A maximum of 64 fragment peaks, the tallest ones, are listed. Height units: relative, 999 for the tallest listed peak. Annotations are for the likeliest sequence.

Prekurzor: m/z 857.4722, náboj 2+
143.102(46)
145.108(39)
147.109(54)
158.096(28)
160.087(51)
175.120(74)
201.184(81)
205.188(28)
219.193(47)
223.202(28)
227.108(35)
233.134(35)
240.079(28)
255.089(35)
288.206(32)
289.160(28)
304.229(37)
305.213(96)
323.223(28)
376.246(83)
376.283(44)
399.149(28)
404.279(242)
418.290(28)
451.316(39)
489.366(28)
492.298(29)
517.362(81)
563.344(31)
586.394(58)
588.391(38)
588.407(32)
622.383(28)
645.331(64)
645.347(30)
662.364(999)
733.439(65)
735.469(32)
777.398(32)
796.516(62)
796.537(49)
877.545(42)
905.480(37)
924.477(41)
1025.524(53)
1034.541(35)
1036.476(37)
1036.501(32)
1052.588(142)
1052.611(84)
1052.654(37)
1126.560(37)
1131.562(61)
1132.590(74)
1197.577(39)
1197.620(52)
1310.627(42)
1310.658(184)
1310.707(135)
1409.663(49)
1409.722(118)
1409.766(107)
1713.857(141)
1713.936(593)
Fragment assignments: 175.120 (y1); 289.160 (y3); 662.364 (y6); 777.398 (y7); 1025.524 (y9); 1126.560 (y10); 1197.577 (y11); 1310.658 (y12); 404.279 (b1); 517.362 (b2); 588.407 (b3); 1052.588 (b7); 645.331 (y6-NH3); 376.283 (a1); 489.366 (a2); 305.213 (cleaved tag)
Proposed sequence: (itraq8)-VLATTFDPYLGGR
Conf.: 99%
Alternatives: n/a
PTMs: an iTRAQ 8-plex tag on the N-terminus; Calculated monoisotopic mass: 1712.9404 Da; Intensity explained: 42%; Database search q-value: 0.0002; Protein match: Heat shock 70 kDa protein 4L (Hspa4l, P48722)

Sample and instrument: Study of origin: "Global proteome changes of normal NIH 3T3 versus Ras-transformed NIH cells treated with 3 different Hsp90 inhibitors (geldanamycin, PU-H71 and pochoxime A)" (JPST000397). The specimen is from Mus musculus. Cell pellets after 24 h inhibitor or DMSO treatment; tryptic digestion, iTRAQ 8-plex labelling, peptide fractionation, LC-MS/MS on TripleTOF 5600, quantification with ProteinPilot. Sample conditions: material: cultured fibroblast cells; time: 24 h treatment; medium: DMEM with 10% fetal bovine serum; mixed in run: normal NIH-3T3 and Ras-transformed NIH-3T3 cells treated with vehicle (DMSO), geldanamycin, PU-H71 or pochoxime A. The proteins underwent trypsin digestion. MS used: TripleTOF 5600.